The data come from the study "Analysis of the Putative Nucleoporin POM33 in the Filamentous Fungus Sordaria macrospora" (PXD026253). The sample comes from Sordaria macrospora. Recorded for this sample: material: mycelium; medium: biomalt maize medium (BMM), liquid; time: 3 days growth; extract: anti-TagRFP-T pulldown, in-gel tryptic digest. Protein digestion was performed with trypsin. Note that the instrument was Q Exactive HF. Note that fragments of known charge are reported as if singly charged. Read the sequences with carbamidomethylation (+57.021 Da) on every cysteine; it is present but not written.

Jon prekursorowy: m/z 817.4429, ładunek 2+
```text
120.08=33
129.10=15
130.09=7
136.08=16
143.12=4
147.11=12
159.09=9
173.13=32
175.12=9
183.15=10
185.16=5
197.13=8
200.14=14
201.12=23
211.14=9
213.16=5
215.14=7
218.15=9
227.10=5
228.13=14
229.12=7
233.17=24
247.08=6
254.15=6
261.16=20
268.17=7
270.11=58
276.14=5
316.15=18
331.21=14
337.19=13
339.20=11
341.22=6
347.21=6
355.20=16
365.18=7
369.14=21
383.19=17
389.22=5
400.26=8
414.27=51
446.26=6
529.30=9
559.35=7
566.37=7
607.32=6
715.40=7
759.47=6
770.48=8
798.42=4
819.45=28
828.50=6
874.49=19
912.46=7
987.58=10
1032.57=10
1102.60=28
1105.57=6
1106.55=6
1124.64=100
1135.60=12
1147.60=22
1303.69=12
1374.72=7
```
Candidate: IFAGVNGFLDSVPVAK (90%)
Theoretical neutral mass: 1632.8875 Da | Mass error: -10.0 ppm | Bond coverage: 7 of 15 | Observed mass: 1632.871 Da | Order not shown by the fragments: I1-F2, A3-G4, V5-N6, G7-L9, D10-V12, P13-V14
Ion assignments: y1 = 147.11; y2 = 218.15; y4 = 414.27; y7 = 715.40; y10 = 1032.57; b2 = 261.16; b4 = 389.22; y1-H2O = 129.10; y1-NH3 = 130.09; y2-H2O = 200.14; y2-NH3 = 201.12; a2 = 233.17; internal AGV = 228.13; internal PVA = 268.17; internal FAG = 276.14; internal LDS = 316.15; imm F = 120.08